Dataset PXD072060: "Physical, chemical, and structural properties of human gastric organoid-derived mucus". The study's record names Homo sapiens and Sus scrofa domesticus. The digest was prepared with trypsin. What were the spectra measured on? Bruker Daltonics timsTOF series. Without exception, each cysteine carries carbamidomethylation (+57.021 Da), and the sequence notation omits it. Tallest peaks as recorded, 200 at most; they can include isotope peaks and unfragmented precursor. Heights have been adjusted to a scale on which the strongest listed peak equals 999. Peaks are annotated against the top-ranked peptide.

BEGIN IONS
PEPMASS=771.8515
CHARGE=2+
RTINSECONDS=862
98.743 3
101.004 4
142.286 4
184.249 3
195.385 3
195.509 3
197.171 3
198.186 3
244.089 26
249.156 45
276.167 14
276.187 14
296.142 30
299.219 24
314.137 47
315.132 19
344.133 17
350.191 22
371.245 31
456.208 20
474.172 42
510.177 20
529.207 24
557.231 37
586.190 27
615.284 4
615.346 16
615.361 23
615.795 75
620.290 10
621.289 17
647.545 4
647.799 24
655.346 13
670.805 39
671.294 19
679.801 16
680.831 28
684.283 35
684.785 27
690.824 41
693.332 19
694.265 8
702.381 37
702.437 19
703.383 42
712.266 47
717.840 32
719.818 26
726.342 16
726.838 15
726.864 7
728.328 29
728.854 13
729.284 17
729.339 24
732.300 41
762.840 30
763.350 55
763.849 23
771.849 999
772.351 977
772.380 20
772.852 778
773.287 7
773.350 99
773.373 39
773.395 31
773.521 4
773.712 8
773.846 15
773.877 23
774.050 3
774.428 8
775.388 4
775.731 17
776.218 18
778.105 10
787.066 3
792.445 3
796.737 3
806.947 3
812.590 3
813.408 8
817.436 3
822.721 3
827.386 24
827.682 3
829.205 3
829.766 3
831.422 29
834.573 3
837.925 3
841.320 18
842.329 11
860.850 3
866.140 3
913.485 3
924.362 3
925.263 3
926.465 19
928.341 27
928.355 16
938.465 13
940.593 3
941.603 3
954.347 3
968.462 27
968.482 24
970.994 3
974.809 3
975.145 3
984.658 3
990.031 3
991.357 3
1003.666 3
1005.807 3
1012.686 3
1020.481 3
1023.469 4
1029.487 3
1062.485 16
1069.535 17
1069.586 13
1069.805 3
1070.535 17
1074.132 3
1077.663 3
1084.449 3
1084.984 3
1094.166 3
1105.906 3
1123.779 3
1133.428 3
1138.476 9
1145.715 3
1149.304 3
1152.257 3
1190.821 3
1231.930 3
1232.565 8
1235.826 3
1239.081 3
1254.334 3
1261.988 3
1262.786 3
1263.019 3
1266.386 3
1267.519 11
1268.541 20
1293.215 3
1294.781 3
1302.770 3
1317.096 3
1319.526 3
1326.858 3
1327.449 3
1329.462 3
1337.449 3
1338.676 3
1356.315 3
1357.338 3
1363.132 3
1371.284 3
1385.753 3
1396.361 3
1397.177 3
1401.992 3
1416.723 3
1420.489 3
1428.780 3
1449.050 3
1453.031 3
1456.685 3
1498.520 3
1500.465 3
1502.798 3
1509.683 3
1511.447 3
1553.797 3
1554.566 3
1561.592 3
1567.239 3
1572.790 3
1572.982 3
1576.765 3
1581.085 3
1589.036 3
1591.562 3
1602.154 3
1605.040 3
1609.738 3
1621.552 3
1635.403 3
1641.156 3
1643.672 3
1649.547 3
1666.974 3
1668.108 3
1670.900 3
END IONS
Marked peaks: y2 at 276.167; y5 at 615.346; y6 at 702.381; y7 at 831.422; y8 at 968.482; y9 at 1069.535; y10++ at 615.284; y11++ at 679.801; y12++ at 728.328; b3 at 314.137; b4 at 474.172; b6 at 712.266; b7 at 841.320; b8 at 928.341; b10 at 1138.476; b11 at 1267.519; y7-H2O at 813.408; y11-H2O++ at 670.805; y11-NH3++ at 671.294; y12-NH3++ at 719.818; b6-H2O at 694.265; precursor-H2O++ at 762.840; precursor++ at 771.849; precursor++ 13C at 772.351; precursor++ 13C2 at 772.852; precursor++ 13C3 at 773.350; b7 13C at 842.329; y9 13C at 1070.535
Possible peptides:
#1 SPECTHESPLETR - near certain, 99%
Molecular formula: C62H99N19O25S; Precursor error: +6.8 ppm; Measured neutral mass: 1541.688 Da